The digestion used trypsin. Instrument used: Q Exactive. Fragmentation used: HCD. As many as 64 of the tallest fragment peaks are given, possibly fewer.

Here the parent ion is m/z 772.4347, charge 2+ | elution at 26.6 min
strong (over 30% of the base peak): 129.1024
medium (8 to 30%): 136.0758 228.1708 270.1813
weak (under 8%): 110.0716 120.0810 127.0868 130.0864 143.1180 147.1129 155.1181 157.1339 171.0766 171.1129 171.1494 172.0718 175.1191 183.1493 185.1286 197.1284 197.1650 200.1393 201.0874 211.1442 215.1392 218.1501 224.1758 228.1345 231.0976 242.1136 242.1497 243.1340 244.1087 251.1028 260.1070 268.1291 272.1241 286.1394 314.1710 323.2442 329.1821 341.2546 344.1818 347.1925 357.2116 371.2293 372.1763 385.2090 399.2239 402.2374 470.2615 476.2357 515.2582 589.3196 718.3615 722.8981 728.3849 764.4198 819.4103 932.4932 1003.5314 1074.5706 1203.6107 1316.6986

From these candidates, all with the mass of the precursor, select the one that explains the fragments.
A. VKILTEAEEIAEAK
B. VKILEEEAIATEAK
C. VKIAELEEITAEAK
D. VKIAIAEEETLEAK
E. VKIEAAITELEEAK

VKIEAAITELEEAK, choice E. Ion matches (b and y): 8 for A, 8 for B, 9 for C, 9 for D and 15 for E.

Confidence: 99%
Identified fragments: y1-H2O+ (129.1024), b2+ (228.1708), b3+ (341.2546), y1+ (147.1129), y2+ (218.1501), y1-NH3+ (130.0864), y7+ (819.4103), y11+ (1203.6107), y10+ (1074.5706), y3-H2O+ (329.1821), y12+ (1316.6986), y5+ (589.3196), b3-H2O+ (323.2442), internal-IEA (314.1710), y9+ (1003.5314), y3+ (347.1925), y8+ (932.4932), internal-IEAA (385.2090), y4+ (476.2357), internal-AAIT (357.2116), b2-NH3+ (211.1442), y13++ (722.8981), internal-EAA (272.1241), y6+ (718.3615), internal-ELE (372.1763), internal-ITE (344.1818), y2-H2O+ (200.1393), internal-KIE (371.2293)